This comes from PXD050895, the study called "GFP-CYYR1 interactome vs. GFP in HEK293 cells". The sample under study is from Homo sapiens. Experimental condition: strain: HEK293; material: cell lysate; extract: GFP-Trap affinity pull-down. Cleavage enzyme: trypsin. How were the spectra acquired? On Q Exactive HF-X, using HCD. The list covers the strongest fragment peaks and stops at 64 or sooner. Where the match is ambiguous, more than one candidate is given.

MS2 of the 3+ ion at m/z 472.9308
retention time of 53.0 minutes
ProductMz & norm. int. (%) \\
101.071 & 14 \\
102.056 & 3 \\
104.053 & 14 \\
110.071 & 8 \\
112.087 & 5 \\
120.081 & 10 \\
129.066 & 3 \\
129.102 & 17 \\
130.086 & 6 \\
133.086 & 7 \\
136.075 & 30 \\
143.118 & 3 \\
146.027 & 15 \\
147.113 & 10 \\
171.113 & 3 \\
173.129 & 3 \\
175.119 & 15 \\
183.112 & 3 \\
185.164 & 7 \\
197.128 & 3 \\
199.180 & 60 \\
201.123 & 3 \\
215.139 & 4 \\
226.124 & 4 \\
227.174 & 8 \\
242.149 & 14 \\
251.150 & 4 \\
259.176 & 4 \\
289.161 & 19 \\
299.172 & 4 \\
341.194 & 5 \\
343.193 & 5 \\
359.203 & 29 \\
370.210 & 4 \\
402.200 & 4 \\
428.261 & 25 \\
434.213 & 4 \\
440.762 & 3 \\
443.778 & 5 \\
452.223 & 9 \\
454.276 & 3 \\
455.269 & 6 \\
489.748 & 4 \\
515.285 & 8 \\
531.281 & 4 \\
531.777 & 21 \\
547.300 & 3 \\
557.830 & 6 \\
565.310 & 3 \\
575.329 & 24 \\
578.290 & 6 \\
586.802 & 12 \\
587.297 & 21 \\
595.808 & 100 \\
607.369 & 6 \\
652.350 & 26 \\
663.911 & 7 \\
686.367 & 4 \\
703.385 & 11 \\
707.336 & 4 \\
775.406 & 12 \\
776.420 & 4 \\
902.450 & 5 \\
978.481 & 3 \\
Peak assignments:
- y1 +R, 175.119
- y2 +N, 289.161
- y4 +LE, 531.281
- y6 +PF, 775.406
- y8^2+ +MR, 531.777
- y9^2+ +Q, 595.808
- y10^2+ +I, 652.350
- b2 +LI, 227.174
- b6^2+, 370.210
- y9-H2O^2+, 586.802
- y9-NH3^2+, 587.297
- a2, 199.180
- int. IQ, 242.149
- imm(Q), 101.071
- imm(E), 102.056
- imm(M), 104.053
- imm(R-NH3), 112.087
- imm(F), 120.081
Matches:
1) LIQMRPFLENR 0.99
Modified residues: none | Formula: C63H105N19O16S | Calculated mass: 1415.7707 Da | Precursor mass error: -0.1 ppm | Share of listed intensity explained: 51% | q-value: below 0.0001 | Protein: DNA polymerase delta subunit 2 (POLD2, P49005) | Residues: 58-68 | Taxon: Homo sapiens | Precursor neutral mass: 1415.771 Da | Residues the ladder does not order: M4-R5, L8-E9